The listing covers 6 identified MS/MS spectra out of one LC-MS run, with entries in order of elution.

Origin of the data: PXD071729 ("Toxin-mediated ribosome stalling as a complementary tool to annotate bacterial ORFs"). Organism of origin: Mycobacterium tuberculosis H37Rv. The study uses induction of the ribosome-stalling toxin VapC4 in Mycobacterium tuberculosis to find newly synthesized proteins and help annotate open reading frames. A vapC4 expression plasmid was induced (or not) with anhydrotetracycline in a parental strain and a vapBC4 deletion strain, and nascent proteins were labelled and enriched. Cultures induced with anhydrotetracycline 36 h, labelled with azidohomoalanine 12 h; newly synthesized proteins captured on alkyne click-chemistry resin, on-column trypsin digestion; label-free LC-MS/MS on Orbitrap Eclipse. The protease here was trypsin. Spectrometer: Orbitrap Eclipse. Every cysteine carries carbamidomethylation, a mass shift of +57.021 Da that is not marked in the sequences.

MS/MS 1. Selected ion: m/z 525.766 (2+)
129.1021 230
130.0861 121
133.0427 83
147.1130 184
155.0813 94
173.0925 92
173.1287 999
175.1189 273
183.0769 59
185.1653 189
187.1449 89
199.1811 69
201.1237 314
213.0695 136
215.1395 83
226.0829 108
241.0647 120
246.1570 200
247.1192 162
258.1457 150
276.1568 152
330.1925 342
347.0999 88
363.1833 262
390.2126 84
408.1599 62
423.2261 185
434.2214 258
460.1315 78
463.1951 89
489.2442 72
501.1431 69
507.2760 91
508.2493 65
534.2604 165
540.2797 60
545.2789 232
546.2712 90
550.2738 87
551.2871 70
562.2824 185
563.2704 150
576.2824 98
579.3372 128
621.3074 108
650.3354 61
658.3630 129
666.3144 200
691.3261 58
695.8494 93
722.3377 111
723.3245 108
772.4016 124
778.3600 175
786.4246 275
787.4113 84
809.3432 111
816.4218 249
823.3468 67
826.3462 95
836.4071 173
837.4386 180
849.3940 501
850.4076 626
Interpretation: TVAELM[Oxidation]ASGR
Confidence in the match: 90%
Lower-ranked matches: none in contention
Labelled peaks:
129.1021 230 none
130.0861 121 none
133.0427 83 none
147.1130 184 none
155.0813 94 none
173.0925 92 none
173.1287 999 a2
175.1189 273 y1
183.0769 59 none
185.1653 189 none
187.1449 89 none
199.1811 69 none
201.1237 314 b2
213.0695 136 none
215.1395 83 none
226.0829 108 none
241.0647 120 none
246.1570 200 none
247.1192 162 none
258.1457 150 none
276.1568 152 none
330.1925 342 none
347.0999 88 none
363.1833 262 none
390.2126 84 y4
408.1599 62 none
423.2261 185 none
434.2214 258 none
460.1315 78 none
463.1951 89 none
489.2442 72 none
501.1431 69 none
507.2760 91 none
508.2493 65 none
534.2604 165 none
540.2797 60 none
545.2789 232 none
546.2712 90 none
550.2738 87 none
551.2871 70 none
562.2824 185 none
563.2704 150 none
576.2824 98 none
579.3372 128 none
621.3074 108 none
650.3354 61 y6
658.3630 129 none
666.3144 200 none
691.3261 58 none
695.8494 93 none
722.3377 111 none
723.3245 108 none
772.4016 124 none
778.3600 175 none
786.4246 275 none
787.4113 84 none
809.3432 111 none
816.4218 249 none
823.3468 67 none
826.3462 95 none
836.4071 173 none
837.4386 180 none
849.3940 501 none
850.4076 626 y8

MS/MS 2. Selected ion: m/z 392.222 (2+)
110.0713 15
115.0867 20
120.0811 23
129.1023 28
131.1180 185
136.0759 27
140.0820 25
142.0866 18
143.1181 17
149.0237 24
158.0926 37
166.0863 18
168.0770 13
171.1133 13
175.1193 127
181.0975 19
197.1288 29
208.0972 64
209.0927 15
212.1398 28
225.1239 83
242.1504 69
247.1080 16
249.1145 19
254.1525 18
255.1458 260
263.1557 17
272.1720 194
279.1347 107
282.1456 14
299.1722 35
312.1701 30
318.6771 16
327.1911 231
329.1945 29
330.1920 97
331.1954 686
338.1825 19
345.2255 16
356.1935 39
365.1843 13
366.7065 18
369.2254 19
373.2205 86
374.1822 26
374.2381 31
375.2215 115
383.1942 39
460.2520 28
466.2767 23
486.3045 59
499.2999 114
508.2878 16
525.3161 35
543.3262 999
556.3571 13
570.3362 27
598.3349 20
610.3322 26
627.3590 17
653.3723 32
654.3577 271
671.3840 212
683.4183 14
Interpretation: [Gln->pyro-Glu]-QLVGLDR
Confidence in the match: 90%
Lower-ranked matches: none in contention
Labelled peaks:
110.0713 15 none
115.0867 20 none
120.0811 23 none
129.1023 28 none
131.1180 185 none
136.0759 27 none
140.0820 25 none
142.0866 18 none
143.1181 17 none
149.0237 24 none
158.0926 37 y1-NH3
166.0863 18 none
168.0770 13 none
171.1133 13 none
175.1193 127 y1
181.0975 19 none
197.1288 29 a2
208.0972 64 b2-NH3
209.0927 15 none
212.1398 28 none
225.1239 83 b2
242.1504 69 none
247.1080 16 none
249.1145 19 none
254.1525 18 none
255.1458 260 none
263.1557 17 none
272.1720 194 none
279.1347 107 none
282.1456 14 none
299.1722 35 none
312.1701 30 none
318.6771 16 none
327.1911 231 none
329.1945 29 none
330.1920 97 none
331.1954 686 none
338.1825 19 none
345.2255 16 none
356.1935 39 none
365.1843 13 none
366.7065 18 none
369.2254 19 none
373.2205 86 none
374.1822 26 none
374.2381 31 none
375.2215 115 none
383.1942 39 none
460.2520 28 y4
466.2767 23 none
486.3045 59 none
499.2999 114 none
508.2878 16 none
525.3161 35 none
543.3262 999 none
556.3571 13 none
570.3362 27 none
598.3349 20 none
610.3322 26 none
627.3590 17 none
653.3723 32 none
654.3577 271 none
671.3840 212 none
683.4183 14 none
Probable second peptide in the scan: LQGLTPR (2+, m/z 392.74): b2 242.15, y2 272.17, b3 299.17, y3 373.22, y4 486.30, y5 543.33, y6 671.38

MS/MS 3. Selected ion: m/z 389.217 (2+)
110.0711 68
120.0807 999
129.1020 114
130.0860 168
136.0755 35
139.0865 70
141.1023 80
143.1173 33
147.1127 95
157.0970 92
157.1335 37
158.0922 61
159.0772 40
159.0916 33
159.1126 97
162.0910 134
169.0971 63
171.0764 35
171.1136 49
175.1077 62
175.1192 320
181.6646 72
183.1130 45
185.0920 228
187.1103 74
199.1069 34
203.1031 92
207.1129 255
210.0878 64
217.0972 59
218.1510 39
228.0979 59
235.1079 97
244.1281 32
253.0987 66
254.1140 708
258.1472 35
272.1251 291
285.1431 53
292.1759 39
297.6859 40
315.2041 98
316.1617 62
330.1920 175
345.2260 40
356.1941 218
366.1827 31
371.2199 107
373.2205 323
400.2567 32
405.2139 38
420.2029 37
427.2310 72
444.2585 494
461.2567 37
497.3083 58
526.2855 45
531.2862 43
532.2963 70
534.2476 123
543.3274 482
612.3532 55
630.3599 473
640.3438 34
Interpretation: FSVAPTR
Confidence in the match: 99%
Lower-ranked matches: none in contention
Labelled peaks:
110.0711 68 none
120.0807 999 immonium F
129.1020 114 none
130.0860 168 none
136.0755 35 none
139.0865 70 none
141.1023 80 AP-CO internal
143.1173 33 VA-CO internal
147.1127 95 none
157.0970 92 none
157.1335 37 none
158.0922 61 y1-NH3
159.0772 40 none
159.0916 33 none
159.1126 97 SV-CO internal
162.0910 134 none
169.0971 63 AP internal
171.0764 35 none
171.1136 49 VA internal
175.1077 62 none
175.1192 320 y1
181.6646 72 none
183.1130 45 none
185.0920 228 none
187.1103 74 SV internal
199.1069 34 PT internal
203.1031 92 none
207.1129 255 a2
210.0878 64 none
217.0972 59 b2-H2O
218.1510 39 none
228.0979 59 none
235.1079 97 b2
244.1281 32 none
253.0987 66 none
254.1140 708 none
258.1472 35 SVA internal
272.1251 291 none
285.1431 53 none
292.1759 39 none
297.6859 40 none
315.2041 98 none
316.1617 62 none
330.1920 175 none
345.2260 40 none
356.1941 218 y3-NH3
366.1827 31 none
371.2199 107 none
373.2205 323 y3
400.2567 32 none
405.2139 38 b4
420.2029 37 none
427.2310 72 y4-NH3
444.2585 494 y4
461.2567 37 none
497.3083 58 none
526.2855 45 none
531.2862 43 none
532.2963 70 none
534.2476 123 none
543.3274 482 y5
612.3532 55 y6-H2O
630.3599 473 y6
640.3438 34 none

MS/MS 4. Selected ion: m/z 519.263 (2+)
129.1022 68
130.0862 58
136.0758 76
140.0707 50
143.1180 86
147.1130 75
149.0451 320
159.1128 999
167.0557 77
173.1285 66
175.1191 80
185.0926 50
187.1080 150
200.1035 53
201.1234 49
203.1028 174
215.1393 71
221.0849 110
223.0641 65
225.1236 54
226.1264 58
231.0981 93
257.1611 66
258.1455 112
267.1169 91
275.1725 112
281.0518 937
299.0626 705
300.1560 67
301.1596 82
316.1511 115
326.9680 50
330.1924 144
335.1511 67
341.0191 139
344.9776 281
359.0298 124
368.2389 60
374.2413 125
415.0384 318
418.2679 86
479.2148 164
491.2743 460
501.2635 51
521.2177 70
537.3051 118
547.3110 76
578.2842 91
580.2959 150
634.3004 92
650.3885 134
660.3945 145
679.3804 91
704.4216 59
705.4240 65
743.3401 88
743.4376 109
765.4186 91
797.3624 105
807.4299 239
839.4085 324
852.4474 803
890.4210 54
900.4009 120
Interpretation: TEM[Oxidation]LETGLK
Confidence in the match: 90%
Lower-ranked matches: none in contention
Labelled peaks:
129.1022 68 y1-H2O
130.0862 58 y1-NH3
136.0758 76 none
140.0707 50 none
143.1180 86 none
147.1130 75 y1
149.0451 320 none
159.1128 999 none
167.0557 77 none
173.1285 66 none
175.1191 80 none
185.0926 50 none
187.1080 150 none
200.1035 53 none
201.1234 49 y4-NH3++
203.1028 174 a2
215.1393 71 none
221.0849 110 none
223.0641 65 none
225.1236 54 none
226.1264 58 none
231.0981 93 b2
257.1611 66 none
258.1455 112 none
267.1169 91 none
275.1725 112 none
281.0518 937 none
299.0626 705 none
300.1560 67 none
301.1596 82 none
316.1511 115 none
326.9680 50 none
330.1924 144 none
335.1511 67 none
341.0191 139 none
344.9776 281 none
359.0298 124 none
368.2389 60 none
374.2413 125 none
415.0384 318 none
418.2679 86 y4
479.2148 164 none
491.2743 460 none
501.2635 51 none
521.2177 70 none
537.3051 118 none
547.3110 76 y5
578.2842 91 none
580.2959 150 none
634.3004 92 none
650.3885 134 none
660.3945 145 y6
679.3804 91 none
704.4216 59 none
705.4240 65 none
743.3401 88 none
743.4376 109 none
765.4186 91 none
797.3624 105 none
807.4299 239 y7
839.4085 324 none
852.4474 803 none
890.4210 54 none
900.4009 120 none

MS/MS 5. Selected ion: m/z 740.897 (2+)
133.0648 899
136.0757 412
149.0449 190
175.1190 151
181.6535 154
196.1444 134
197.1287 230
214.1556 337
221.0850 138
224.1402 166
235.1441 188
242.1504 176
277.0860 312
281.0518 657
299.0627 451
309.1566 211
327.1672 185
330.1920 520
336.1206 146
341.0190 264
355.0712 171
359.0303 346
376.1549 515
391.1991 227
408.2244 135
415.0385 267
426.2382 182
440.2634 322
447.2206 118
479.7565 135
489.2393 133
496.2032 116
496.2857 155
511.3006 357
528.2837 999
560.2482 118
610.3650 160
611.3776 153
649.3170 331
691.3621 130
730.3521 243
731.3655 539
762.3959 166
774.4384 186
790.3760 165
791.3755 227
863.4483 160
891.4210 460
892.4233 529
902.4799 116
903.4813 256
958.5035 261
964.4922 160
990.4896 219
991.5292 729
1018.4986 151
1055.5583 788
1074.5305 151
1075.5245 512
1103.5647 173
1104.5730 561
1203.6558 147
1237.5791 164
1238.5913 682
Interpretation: VPAGTPPITPEM[Oxidation]VR
Confidence in the match: 90%
Lower-ranked matches: none in contention
Labelled peaks:
133.0648 899 none
136.0757 412 none
149.0449 190 none
175.1190 151 y1
181.6535 154 none
196.1444 134 none
197.1287 230 b2
214.1556 337 none
221.0850 138 none
224.1402 166 none
235.1441 188 none
242.1504 176 none
277.0860 312 none
281.0518 657 none
299.0627 451 none
309.1566 211 none
327.1672 185 none
330.1920 520 none
336.1206 146 none
341.0190 264 none
355.0712 171 none
359.0303 346 none
376.1549 515 none
391.1991 227 none
408.2244 135 b5-H2O
415.0385 267 none
426.2382 182 b5
440.2634 322 none
447.2206 118 none
479.7565 135 y8++
489.2393 133 none
496.2032 116 none
496.2857 155 y9-CH4SO++
511.3006 357 none
528.2837 999 y9++
560.2482 118 none
610.3650 160 none
611.3776 153 none
649.3170 331 none
691.3621 130 y13++
730.3521 243 y6-H2O
731.3655 539 none
762.3959 166 none
774.4384 186 none
790.3760 165 none
791.3755 227 none
863.4483 160 none
891.4210 460 none
892.4233 529 none
902.4799 116 none
903.4813 256 none
958.5035 261 y8
964.4922 160 none
990.4896 219 none
991.5292 729 none
1018.4986 151 none
1055.5583 788 y9
1074.5305 151 none
1075.5245 512 none
1103.5647 173 none
1104.5730 561 none
1203.6558 147 none
1237.5791 164 none
1238.5913 682 none
Probable second peptide in the scan: YVQVNGTPGPDETTLTTGDAGK (3+, m/z 741.03): b3 391.20, y5 447.22, y7 649.32, y8 762.40, y9 863.45, y10 964.49

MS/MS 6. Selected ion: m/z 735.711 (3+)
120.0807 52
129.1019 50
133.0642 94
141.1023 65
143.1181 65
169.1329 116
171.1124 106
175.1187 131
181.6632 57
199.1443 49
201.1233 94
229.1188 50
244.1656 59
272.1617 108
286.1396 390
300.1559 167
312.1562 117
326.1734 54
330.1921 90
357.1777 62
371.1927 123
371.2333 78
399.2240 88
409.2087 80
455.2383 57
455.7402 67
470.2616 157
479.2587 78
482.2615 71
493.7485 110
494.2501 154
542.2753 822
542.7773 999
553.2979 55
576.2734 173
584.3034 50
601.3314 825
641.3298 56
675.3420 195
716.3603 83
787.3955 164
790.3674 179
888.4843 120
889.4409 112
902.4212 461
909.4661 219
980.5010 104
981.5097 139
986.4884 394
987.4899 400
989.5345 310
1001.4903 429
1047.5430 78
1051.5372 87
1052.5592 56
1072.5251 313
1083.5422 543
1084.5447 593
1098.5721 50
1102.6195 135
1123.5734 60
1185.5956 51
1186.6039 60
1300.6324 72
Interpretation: LPEVGVAGEGAAAPPVDVSEANR
Confidence in the match: 90%
Lower-ranked matches: none in contention
Labelled peaks:
120.0807 52 none
129.1019 50 none
133.0642 94 none
141.1023 65 none
143.1181 65 none
169.1329 116 none
171.1124 106 none
175.1187 131 y1
181.6632 57 none
199.1443 49 none
201.1233 94 none
229.1188 50 none
244.1656 59 none
272.1617 108 none
286.1396 390 none
300.1559 167 none
312.1562 117 PVD internal
326.1734 54 PEV internal
330.1921 90 none
357.1777 62 VAGE internal
371.1927 123 none
371.2333 78 none
399.2240 88 none
409.2087 80 PPVD internal
455.2383 57 none
455.7402 67 none
470.2616 157 none
479.2587 78 none
482.2615 71 PEVGV internal
493.7485 110 y9++
494.2501 154 none
542.2753 822 y10++
542.7773 999 y10++ 13C
553.2979 55 PEVGVA internal
576.2734 173 y5
584.3034 50 none
601.3314 825 none
641.3298 56 none
675.3420 195 y6
716.3603 83 none
787.3955 164 none
790.3674 179 y7
888.4843 120 none
889.4409 112 y8
902.4212 461 none
909.4661 219 b10
980.5010 104 b11
981.5097 139 none
986.4884 394 y9
987.4899 400 y9 13C
989.5345 310 none
1001.4903 429 none
1047.5430 78 none
1051.5372 87 b12
1052.5592 56 none
1072.5251 313 none
1083.5422 543 y10
1084.5447 593 y10 13C
1098.5721 50 none
1102.6195 135 none
1123.5734 60 none
1185.5956 51 none
1186.6039 60 none
1300.6324 72 none
Probable second peptide in the scan: VADLAVDADPLSER (2+, m/z 735.88): b2 171.11, b3 286.14, b4 399.22, b5 470.26, y5 601.33, y6 716.36, y7 787.40, y8 902.42, y9 1001.49, y10 1072.53, y12 1300.63